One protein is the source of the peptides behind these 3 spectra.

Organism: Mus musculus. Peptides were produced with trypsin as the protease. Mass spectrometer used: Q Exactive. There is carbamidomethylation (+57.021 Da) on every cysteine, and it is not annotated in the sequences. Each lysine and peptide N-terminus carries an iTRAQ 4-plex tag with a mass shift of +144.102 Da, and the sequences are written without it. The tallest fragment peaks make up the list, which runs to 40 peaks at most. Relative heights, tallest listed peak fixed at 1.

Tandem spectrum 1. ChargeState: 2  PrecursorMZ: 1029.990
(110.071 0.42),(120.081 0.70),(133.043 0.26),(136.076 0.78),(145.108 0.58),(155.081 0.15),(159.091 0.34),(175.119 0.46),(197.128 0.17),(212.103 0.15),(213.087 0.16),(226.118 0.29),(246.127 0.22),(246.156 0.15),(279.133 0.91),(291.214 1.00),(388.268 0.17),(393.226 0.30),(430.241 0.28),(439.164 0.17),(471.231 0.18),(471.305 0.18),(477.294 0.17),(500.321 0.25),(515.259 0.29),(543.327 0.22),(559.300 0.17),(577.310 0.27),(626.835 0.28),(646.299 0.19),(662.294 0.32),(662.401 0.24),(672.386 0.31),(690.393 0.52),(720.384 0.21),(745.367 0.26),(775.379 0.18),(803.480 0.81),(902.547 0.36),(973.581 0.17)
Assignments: 120.081 imm. F; 133.043 imm. C(cam); 136.076 imm. Y; 145.108 intact tag; 246.156 b1; 279.133 y2; 393.226 b2; 439.164 y3; 559.300 b4-H2O; 577.310 b4; 662.401 a5; 672.386 b5-H2O; 690.393 b5; 803.480 b6; 902.547 b7; 973.581 b8
Putative peptide: TFPSLLVACDVCLCPY
Conf.: very high, 99%

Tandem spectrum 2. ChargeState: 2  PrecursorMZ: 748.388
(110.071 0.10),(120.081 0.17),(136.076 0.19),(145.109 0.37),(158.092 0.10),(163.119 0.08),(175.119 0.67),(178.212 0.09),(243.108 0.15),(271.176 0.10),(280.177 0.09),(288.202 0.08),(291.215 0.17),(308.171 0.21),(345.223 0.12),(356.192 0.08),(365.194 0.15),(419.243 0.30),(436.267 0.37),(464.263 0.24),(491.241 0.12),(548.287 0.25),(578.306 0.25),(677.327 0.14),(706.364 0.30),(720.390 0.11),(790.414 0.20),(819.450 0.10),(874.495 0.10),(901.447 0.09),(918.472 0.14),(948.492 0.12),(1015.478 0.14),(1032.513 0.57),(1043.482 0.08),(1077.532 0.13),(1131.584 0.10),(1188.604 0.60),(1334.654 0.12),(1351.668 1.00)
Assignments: 136.076 imm. Y; 145.109 intact tag; 158.092 y1-NH3; 175.119 y1; 243.108 internal NQ; 271.176 y2-NH3; 280.177 a1; 288.202 y2; 308.171 b1; 356.192 internal NQL; 365.194 b2; 419.243 y3; 436.267 a3; 464.263 b3; 548.287 y4; 578.306 b4; 677.327 y5; 706.364 b5; 790.414 y6; 819.450 b6; 901.447 y7-NH3; 918.472 y7; 948.492 b7; 1032.513 y8; 1077.532 b8; 1131.584 y9; 1188.604 y10
Putative peptide: YGVNQLEEMLR
Conf.: very high, 99%

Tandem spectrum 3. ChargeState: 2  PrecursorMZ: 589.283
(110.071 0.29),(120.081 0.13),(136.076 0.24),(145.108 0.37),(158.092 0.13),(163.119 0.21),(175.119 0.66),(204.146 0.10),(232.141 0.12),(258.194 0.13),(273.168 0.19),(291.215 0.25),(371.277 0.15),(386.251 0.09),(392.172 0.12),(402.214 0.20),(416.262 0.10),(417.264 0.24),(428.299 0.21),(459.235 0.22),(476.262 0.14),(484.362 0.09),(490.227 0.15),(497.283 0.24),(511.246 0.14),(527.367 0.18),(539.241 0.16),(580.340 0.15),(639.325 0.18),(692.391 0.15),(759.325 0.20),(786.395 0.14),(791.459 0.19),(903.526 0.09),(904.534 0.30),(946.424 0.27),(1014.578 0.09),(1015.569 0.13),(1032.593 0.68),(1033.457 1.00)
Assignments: 120.081 imm. F; 136.076 imm. Y; 145.108 intact tag; 158.092 y1-NH3; 175.119 y1; 204.146 a1; 232.141 b1; 392.172 b2; 402.214 y3-NH3; 459.235 y4-NH3; 476.262 y4; 511.246 a3; 539.241 b3; 639.325 y5; 759.325 b5; 786.395 y6; 946.424 y7
Putative peptide: SCFYGPFR
Conf.: very high, 99%

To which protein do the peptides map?
Delta-aminolevulinic acid dehydratase (Alad, P10518).

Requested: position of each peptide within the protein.
YGVNQLEEMLR (56-66), TFPSLLVACDVCLCPY (111-126), SCFYGPFR (202-209).

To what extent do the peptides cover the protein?
11% (35 of 330 residues).